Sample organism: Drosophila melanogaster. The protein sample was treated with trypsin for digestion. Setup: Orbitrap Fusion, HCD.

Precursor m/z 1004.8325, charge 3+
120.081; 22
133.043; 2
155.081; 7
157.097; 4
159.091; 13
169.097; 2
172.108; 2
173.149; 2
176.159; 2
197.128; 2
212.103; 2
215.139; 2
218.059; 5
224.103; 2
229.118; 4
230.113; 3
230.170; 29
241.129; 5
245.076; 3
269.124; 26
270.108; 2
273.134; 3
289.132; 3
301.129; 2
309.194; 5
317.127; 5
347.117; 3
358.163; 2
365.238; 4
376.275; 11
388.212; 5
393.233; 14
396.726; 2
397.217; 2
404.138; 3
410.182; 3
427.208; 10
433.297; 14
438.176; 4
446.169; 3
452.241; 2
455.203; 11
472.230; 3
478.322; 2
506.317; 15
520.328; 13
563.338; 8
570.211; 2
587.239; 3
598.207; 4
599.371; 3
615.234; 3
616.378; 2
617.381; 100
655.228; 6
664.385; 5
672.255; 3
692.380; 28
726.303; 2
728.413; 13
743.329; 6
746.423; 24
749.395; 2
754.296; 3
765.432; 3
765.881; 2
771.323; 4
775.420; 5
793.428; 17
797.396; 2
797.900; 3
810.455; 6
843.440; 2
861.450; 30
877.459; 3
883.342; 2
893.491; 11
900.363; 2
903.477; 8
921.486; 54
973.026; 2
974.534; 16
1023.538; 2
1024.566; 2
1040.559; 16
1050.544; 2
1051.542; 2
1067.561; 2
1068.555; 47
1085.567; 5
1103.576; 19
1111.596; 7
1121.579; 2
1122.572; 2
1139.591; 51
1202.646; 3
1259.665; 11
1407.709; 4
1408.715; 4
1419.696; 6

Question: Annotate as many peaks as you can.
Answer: 617.381: y4; 921.486: b6; 1139.591: b8; 1068.555: b7; 861.450: y6; 230.170: whole tag; 692.380: b4; 269.124: int PGN; 746.423: y5; 120.081: F immonium; 1103.576: y8; 793.428: b5; 974.534: y7; 1040.559: a7; 506.317: b2; 393.233: b1; 433.297: y2; 728.413: y5-18; 159.091: W immonium; 520.328: y3; 1259.665: y10; 893.491: a6; 376.275: y1; 455.203: int PGNW; 563.338: b3; 903.477: b6-18; 155.081: int PG; 1111.596: a8; 1419.696: y11; 664.385: a4; 1085.567: y8-18; 317.127: int C(cam)GV; 775.420: b5-18; 309.194: y4^2; 218.059: int C(cam)G; 365.238: a1; 229.118: int VE; 1408.715: b11 13C; 1407.709: b11; 157.097: int GV; 245.076: int DE; 615.234: int PGNWC(cam); 230.113: int TQ; 446.169: int C(cam)GVE; 765.432: a5; 347.117: int WC(cam); 273.134: int NW-28; 672.255: int PGNWC(cam)G; 404.138: int WC(cam)G; 1202.646: y9; 599.371: y4-18; 478.322: a2; 1122.572: b8-17; 301.129: int NW; 133.043: C(cam) immonium; 1121.579: b8-18; 1051.542: b7-18 13C; 212.103: int TQ-18; 1050.544: b7-18; 169.097: int AP; 843.440: y6-18; 358.163: int ELD

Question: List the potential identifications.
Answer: (tmt)-YLGETQFAPGNWC(cam)GVELDEPSGK(tmt)
Chance of being right: 0.99

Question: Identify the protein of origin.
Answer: Restin homolog (CLIP-190, Q9VJE5), residues 258 to 280; the same sequence is also encoded elsewhere (other genes: 2).

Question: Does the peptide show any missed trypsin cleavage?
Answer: It has none.